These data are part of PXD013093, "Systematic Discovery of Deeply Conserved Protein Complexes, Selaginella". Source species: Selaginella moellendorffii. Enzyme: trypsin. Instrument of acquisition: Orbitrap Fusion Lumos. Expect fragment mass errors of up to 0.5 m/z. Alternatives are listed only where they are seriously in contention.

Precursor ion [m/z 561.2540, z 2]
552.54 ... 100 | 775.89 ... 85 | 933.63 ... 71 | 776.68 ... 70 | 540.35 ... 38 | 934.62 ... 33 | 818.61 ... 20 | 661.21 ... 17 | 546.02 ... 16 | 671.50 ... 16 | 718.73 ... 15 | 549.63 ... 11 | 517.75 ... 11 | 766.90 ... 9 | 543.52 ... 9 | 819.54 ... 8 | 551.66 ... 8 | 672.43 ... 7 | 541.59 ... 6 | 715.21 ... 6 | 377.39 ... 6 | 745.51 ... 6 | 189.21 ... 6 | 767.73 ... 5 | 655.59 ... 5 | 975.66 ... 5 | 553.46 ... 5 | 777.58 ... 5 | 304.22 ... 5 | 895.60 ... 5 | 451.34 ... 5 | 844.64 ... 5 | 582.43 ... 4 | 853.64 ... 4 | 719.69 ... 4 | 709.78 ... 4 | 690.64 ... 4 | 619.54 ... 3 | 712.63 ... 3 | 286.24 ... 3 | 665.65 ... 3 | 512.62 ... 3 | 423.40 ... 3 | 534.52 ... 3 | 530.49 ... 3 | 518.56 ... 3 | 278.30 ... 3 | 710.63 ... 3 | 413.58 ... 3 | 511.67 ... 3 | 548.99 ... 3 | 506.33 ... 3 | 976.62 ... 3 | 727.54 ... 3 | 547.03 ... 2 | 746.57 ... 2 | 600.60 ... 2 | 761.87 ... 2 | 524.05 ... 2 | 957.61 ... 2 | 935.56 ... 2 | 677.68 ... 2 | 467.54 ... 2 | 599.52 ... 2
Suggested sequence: STDFMYVMK (0.99)
Mods: none
Elemental formula: C50H76N10O15S2
Mass error: +0.1 ppm
Bond coverage: 8 of 8
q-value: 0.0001
Precursor neutral mass: 1120.493 Da
Annotation: 189.21 (b2); 278.30 (y2); 286.24 (b3-H2O); 304.22 (b3); 377.39 (y3); 451.34 (b4); 517.75 (y8++); 540.35 (y4); 552.54 (parent-H2O++); 582.43 (b5); 671.50 (y5); 672.43 (y5 isotope); 727.54 (b6-H2O); 745.51 (b6); 746.57 (b6 isotope); 818.61 (y6); 819.54 (y6 isotope); 844.64 (b7); 933.63 (y7); 934.62 (y7 isotope); 957.61 (b8-H2O); 975.66 (b8); 976.62 (b8 isotope)